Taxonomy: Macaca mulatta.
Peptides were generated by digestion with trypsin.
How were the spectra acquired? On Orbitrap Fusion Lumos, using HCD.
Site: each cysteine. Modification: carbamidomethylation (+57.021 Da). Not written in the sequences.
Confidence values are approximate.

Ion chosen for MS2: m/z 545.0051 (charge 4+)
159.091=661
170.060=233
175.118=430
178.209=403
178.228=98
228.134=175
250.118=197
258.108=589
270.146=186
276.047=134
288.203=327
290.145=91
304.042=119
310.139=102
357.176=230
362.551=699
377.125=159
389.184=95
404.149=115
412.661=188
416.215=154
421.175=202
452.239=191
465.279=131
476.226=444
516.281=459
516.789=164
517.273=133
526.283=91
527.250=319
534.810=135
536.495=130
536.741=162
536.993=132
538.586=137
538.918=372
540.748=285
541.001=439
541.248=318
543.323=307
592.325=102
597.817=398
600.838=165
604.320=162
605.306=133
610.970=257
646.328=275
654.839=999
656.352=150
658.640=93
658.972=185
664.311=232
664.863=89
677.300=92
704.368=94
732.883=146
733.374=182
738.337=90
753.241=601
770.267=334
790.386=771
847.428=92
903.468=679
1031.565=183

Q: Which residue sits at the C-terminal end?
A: Arginine, R.

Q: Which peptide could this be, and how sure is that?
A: WCHDNGVNYKIGEKWDR, secure

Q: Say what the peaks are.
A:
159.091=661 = Imm-W
170.060=233 = unknown
175.118=430 = y1
178.209=403 = unknown
178.228=98 = unknown
228.134=175 = unknown
250.118=197 = unknown
258.108=589 = unknown
270.146=186 = unknown
276.047=134 = unknown
288.203=327 = unknown
290.145=91 = y2
304.042=119 = unknown
310.139=102 = unknown
357.176=230 = unknown
362.551=699 = unknown
377.125=159 = b6-NH3 2+
389.184=95 = unknown
404.149=115 = unknown
412.661=188 = unknown
416.215=154 = unknown
421.175=202 = unknown
452.239=191 = y7 2+
465.279=131 = unknown
476.226=444 = y3
516.281=459 = y8 2+
516.789=164 = unknown
517.273=133 = unknown
526.283=91 = unknown
527.250=319 = unknown
534.810=135 = unknown
536.495=130 = unknown
536.741=162 = unknown
536.993=132 = unknown
538.586=137 = unknown
538.918=372 = unknown
540.748=285 = precursor-NH3 4+
541.001=439 = precursor-NH3 4+ iso1
541.248=318 = precursor-NH3 4+ iso2
543.323=307 = unknown
592.325=102 = unknown
597.817=398 = y9 2+
600.838=165 = unknown
604.320=162 = y4
605.306=133 = unknown
610.970=257 = y15 3+
646.328=275 = y10-NH3 2+
654.839=999 = y10 2+
656.352=150 = unknown
658.640=93 = unknown
658.972=185 = unknown
664.311=232 = y16 3+
664.863=89 = unknown
677.300=92 = unknown
704.368=94 = y11 2+
732.883=146 = y12 2+
733.374=182 = unknown
738.337=90 = unknown
753.241=601 = b6-NH3
770.267=334 = b6
790.386=771 = y6
847.428=92 = y14 2+
903.468=679 = y7
1031.565=183 = y8

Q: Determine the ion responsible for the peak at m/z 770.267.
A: Peak at m/z 770.267, assigned b6: the first 6 residues (WCHDNG), charge 1+.

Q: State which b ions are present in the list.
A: b6.

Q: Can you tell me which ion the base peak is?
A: The m/z 654.839 peak is y10 2+, meaning the last 10 residues (NYKIGEKWDR), charge 2+.

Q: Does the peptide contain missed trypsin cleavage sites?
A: 2 (after K10 and K14).